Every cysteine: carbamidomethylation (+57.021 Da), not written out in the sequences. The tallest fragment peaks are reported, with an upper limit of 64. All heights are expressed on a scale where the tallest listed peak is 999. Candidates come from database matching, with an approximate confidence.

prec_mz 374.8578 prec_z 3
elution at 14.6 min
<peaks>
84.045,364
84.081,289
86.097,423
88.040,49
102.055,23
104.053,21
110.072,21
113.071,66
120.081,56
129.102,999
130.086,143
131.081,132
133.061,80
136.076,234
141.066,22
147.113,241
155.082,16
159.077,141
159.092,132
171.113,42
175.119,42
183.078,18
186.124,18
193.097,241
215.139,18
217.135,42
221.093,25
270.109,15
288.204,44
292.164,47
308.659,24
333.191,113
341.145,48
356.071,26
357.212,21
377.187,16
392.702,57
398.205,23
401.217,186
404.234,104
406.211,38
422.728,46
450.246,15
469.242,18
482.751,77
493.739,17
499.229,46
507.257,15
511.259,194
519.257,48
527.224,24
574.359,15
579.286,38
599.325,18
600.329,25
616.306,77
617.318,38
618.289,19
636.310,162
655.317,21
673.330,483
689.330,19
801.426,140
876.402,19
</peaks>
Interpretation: TGYKGPDAWK (0.99)
PTMs: none | Elemental formula: C52H75N13O15 | Calculated mass: 1121.5506 Da | Error: +0.9 ppm | Explained intensity: 70% | Backbone bonds with an ion: 9 of 9 | From protein: ERO1-like protein alpha (ERO1A, Q96HE7) | Residues: 189-198 | Protein's organism: Homo sapiens | Measured neutral mass: 1121.552 Da | Order not shown by the fragments: none
Fragment annotation: y_1-H2O at 129.102, y_6 at 673.330, immonium K-NH3 at 84.081, internal GY-CO at 193.097, y_1 at 147.113, immonium Y at 136.076, y_9++ at 511.259, y_7++ at 401.217, y_1-NH3 at 130.086, b_2 at 159.077, y_7 at 801.426, a_2 at 131.081, immonium W at 159.092, y_2 at 333.191, y_3 at 404.234, y_8++ at 482.751, y_5 at 616.306, y_7-NH3++ at 392.702, immonium D at 88.040, y_4 at 519.257, internal GPDA at 341.145, internal YK at 292.164, internal GYKG at 406.211, internal GY at 221.093, y_5++ at 308.659, internal KGPD at 398.205, b_2-H2O at 141.066, y_6-H2O at 655.317, internal KG at 186.124, internal GP at 155.082, b_5 at 507.257, internal GPD at 270.109

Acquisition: The origin of the sample is Homo sapiens. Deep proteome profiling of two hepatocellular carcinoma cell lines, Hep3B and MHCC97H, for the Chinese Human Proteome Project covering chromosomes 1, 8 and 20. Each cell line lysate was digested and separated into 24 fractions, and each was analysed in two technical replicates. Recorded for this sample: run type: fraction series; strain: Hep3B; material: cells; health: hepatocellular carcinoma; method: Q Exactive, data-dependent LC-MS/MS; fraction: fraction 24. Spectra were acquired by HCD fragmentation.